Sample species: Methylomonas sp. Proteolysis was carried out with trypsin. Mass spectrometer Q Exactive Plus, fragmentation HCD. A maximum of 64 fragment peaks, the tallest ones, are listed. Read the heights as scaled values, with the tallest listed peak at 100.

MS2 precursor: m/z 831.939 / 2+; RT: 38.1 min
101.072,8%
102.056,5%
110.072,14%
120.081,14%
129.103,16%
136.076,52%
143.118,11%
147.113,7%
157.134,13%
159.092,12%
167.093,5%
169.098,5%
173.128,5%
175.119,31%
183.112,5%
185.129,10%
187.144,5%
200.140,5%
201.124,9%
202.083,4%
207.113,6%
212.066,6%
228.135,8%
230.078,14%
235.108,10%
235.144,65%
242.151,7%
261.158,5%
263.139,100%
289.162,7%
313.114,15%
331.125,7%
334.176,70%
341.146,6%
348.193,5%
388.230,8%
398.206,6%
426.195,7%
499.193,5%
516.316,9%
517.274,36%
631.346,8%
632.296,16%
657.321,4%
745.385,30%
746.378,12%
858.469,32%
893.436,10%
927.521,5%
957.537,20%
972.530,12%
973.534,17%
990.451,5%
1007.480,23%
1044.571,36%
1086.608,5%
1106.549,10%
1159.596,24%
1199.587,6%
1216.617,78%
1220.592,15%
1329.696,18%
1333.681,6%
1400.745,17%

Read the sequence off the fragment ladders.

For the precursor at m/z 831.939 in charge state 2+, the neutral mass is 1661.863 Da.

Stepping through the y ions from the C-terminus, beginning from water plus a proton (19.018):
y1 175.119: +156.101 = R
y2 289.162: +114.043 = N
y3 388.230: +99.068 = V
y4 517.274: +129.044 = E
y5 632.296: +115.022 = D
y6 745.385: +113.089 = L/I
y7 858.469: +113.084 = L/I
y8 957.537: +99.068 = V
y9 1044.571: +87.034 = S
y10 1159.596: +115.025 = a mass that would fit D
y11 1216.617: +57.021 = G
y12 1329.696: +113.079 = L/I
y13 1400.745: +71.049 = A
From the last y ion up to MH+: 262.13 = a gap consistent with V + Y

Take a proton (1.007) as the start and read the b series from the N-terminus:
b2 263.139: +262.132 = a gap consistent with V + Y
b3 334.176: +71.037 = A

What the steps support is [gap 262.132]ALG[gap 115.025]SVLLDEVNR; they leave the rest open. Leu and Ile weigh the same, so both are written L.

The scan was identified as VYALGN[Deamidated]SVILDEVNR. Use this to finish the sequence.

The gap of 262.132 is VY, calculated 262.132.
The gap of 115.025 is N[Deamidated], calculated 115.027.
Peptide mass: 1661.862 Da (calculated).

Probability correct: 99%
Assigned peaks:
ion	m/z
b2	263.139
y11	1216.617
b3	334.176
a2	235.144
Y immonium	136.076
y4	517.274
y9	1044.571
y7	858.469
y1	175.119
y6	745.385
y10	1159.596
y8	957.537
y12	1329.696
y13	1400.745
y5	632.296
int AL-CO	157.134
int AL	185.129
int YA	235.108
y3	388.230
y2	289.162
int ALG	242.151
int YA-CO	207.113
y11-NH3	1199.587
int YAL	348.193
E immonium	102.056